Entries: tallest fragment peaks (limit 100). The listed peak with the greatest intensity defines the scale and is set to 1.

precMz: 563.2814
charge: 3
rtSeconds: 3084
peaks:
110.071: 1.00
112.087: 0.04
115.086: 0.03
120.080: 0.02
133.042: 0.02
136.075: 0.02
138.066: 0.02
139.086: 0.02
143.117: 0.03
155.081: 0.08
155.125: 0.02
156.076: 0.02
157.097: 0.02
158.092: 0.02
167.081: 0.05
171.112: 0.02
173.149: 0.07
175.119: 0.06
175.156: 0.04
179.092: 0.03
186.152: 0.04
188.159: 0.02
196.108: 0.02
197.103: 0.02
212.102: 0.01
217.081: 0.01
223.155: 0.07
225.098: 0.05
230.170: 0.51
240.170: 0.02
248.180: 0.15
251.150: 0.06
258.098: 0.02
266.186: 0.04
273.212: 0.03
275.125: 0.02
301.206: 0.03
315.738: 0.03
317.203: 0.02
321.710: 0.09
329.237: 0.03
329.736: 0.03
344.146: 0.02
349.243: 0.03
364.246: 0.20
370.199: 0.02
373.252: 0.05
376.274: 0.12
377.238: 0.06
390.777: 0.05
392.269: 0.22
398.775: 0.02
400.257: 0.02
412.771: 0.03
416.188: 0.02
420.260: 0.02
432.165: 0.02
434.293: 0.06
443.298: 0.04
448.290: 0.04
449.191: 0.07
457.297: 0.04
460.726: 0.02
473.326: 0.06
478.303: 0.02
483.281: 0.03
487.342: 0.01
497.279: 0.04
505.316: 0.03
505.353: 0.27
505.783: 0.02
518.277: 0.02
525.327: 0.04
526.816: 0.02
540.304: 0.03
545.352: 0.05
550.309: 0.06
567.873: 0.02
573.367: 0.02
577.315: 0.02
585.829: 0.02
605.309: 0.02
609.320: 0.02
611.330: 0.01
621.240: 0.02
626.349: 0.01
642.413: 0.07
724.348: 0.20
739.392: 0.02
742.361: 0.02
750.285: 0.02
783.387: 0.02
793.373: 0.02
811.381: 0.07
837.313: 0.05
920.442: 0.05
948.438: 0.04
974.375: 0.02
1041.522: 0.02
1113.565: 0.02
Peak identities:
376.274  y1 +K(tmt)
473.326  y2 +P
739.392  y4 +VS(ph)
370.199  y4^2
301.206  b1 +(tmt)-A
457.297  b3 +VG
273.212  a1
230.170  whole tag
Sequence: (tmt)-AVGMPS(ph)PVS(ph)PK(tmt)
Confidence: high, 90%
Next best: none
PTMs: a TMT 6/10/11-plex tag on the N-terminus, phosphorylation on S6, phosphorylation on S9 and a TMT 6/10/11-plex tag on K11
Backbone bonds with an ion: 5 of 10
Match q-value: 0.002
Protein match: AF4/FMR2 family member 4 (AFF4, Q9UHB7)
Location: 1050-1060
Taxon: Homo sapiens
Neutral mass: 1686.822 Da
Stretches of unproven order: V2-G3, M4-P7, V8-S9

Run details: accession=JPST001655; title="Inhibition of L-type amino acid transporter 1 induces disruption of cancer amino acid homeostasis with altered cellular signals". Taxon: Homo sapiens. The sample: material: biliary tract cancer cells; strain: KKU-100; time: 15 min; extract: Fe(III)-IMAC phosphopeptide enrichment. Enzyme: trypsin. Acquired on Q Exactive.